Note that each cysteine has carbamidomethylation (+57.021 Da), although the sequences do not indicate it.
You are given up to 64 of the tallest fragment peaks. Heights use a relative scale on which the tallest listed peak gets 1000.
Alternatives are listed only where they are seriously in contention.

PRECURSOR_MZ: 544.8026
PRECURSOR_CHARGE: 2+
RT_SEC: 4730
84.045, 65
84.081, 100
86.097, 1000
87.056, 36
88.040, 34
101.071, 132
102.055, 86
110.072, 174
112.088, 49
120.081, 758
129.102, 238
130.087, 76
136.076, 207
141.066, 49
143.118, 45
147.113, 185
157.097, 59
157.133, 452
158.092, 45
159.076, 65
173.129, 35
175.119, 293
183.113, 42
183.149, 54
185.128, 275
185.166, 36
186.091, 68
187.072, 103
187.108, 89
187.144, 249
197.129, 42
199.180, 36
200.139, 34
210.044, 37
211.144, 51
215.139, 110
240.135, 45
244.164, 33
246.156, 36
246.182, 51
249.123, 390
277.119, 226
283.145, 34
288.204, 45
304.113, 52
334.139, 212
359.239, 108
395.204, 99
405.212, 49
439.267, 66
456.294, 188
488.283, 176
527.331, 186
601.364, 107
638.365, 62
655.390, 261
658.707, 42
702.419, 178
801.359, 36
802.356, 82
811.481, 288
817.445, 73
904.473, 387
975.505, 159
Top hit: LASDTIEALR - 0.99
Modified residues: none
Molecular formula: C46H81N13O17
Intensity explained: 40%
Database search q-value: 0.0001
Protein: Acyl-CoA dehydrogenase family member 9, mitochondrial (acdh-13, H2KYN3)
Location: 107-116
Identified fragments: {"175.12": "y1", "288.20": "y2", "359.24": "y3", "488.28": "y4", "601.36": "y5", "702.42": "y6", "817.45": "y7", "904.47": "y8", "975.51": "y9", "185.13": "b2", "158.09": "y1-17", "157.13": "a2", "244.16": "a3", "304.11": "internal SDT", "84.05": "E-18 immonium", "86.10": "L/I immonium", "88.04": "D immonium", "102.06": "E immonium", "112.09": "R-17 immonium"}

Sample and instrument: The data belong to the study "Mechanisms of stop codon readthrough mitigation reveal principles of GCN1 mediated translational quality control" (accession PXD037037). Organisms in this study: Caenorhabditis elegans and Homo sapiens. The peptides result from digestion with trypsin. Fragmentation: HCD; instrument: Q Exactive HF.